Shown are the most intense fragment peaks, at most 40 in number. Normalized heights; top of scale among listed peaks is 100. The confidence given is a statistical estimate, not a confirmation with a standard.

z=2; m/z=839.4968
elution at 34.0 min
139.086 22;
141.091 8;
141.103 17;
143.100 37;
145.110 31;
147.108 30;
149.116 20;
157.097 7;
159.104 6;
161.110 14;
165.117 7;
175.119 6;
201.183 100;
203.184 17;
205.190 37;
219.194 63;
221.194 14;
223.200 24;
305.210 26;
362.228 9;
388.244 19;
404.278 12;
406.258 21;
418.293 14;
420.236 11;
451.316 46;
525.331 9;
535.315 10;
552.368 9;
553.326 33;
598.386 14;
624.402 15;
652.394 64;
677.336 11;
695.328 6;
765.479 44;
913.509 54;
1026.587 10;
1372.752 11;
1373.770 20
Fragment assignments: 305.210 = intact tag, 406.258 = b1, 451.316 = y1, 525.331 = a2, 535.315 = b2-H2O, 553.326 = b2, 598.386 = y2, 624.402 = a3, 652.394 = b3, 765.479 = b4, 913.509 = y5, 1026.587 = y6
Best candidate: [iTRAQ8plex]-TFVIPSMFK[iTRAQ8plex]
Estimated probability: 99%
Runners-up: none
Molecular formula: C66[13C]14H128N16[15N]2O18S
Share of listed intensity explained: 37%
Cleavages seen: 6 of 8
Protein: Cytoplasmic aconitate hydratase (A0A3Q1G6C3)
Precursor neutral mass: 1676.979 Da
Stretches of unproven order: P5-M7

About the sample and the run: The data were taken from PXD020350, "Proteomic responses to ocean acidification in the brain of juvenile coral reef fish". Organism: Acanthochromis polyacanthus. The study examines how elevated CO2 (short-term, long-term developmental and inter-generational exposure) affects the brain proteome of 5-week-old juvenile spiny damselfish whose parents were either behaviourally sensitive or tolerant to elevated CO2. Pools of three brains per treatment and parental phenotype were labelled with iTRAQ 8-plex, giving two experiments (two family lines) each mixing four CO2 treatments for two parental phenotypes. Conditions of this sample: material: whole brain; time: juvenile, 5 weeks old; extract: protein, tryptic peptides, SCX fractionated; mixed channels: control and elevated CO2 (short-term, long-term, inter-generational) for sensitive and tolerant parental phenotypes. Proteins were subjected to digestion with trypsin. Instrument | Q Exactive HF.